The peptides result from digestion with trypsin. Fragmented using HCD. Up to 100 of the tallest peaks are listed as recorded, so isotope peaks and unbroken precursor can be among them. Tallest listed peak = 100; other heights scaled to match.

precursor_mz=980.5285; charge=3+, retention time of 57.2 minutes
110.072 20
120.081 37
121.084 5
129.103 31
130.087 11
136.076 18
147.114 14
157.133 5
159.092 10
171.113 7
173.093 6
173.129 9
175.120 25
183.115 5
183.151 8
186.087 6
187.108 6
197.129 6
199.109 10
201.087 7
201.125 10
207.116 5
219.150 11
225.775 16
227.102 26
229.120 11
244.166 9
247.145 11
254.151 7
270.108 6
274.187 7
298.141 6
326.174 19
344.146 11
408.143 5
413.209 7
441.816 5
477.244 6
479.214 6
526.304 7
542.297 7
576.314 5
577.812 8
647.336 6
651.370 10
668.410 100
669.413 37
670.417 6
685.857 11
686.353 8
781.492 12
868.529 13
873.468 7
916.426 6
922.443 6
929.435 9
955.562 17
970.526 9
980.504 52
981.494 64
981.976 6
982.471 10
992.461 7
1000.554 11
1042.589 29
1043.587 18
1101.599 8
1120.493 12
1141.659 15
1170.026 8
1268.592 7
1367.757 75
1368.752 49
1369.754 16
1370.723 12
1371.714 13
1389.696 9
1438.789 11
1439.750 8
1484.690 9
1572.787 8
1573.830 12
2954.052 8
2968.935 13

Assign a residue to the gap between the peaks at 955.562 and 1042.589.
It works out to 87.027, which fits serine (S) (residue mass 87.032).

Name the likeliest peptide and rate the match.
VFSGGKPVDLTAESIAPEVSSSIPPSLVR, almost certain

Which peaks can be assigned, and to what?
- 668.410: y6
- 1367.757: y13
- 1368.752: y13+i
- 120.081: F immonium
- 669.413: y6+i
- 1042.589: y10
- 227.102: int PE
- 175.120: y1
- 326.174: int PEV
- 1043.587: y10+i
- 955.562: y9
- 1369.754: y13+2i
- 1141.659: y11
- 868.529: y8
- 781.492: y7
- 247.145: b2
- 1438.789: y14
- 219.150: a2
- 1000.554: b10
- 685.857: b14-H2O(2+)
- 229.120: int DL
- 201.125: int SI
- 199.109: int PE-CO
- 970.526: y19(2+)
- 173.129: int SI-CO
- 577.812: b12-H2O(2+)
- 686.353: b14-H2O(2+)+i
- 1101.599: b11
- 542.297: b11-H2O(2+)
- 274.187: y2
- 201.087: int AE
- 173.093: int TA
- 187.108: int VS
- 670.417: y6+2i
- 298.141: int APE
- 197.129: int PV
- 183.115: int SI-H2O
- 576.314: b6
- 121.084: F immonium+i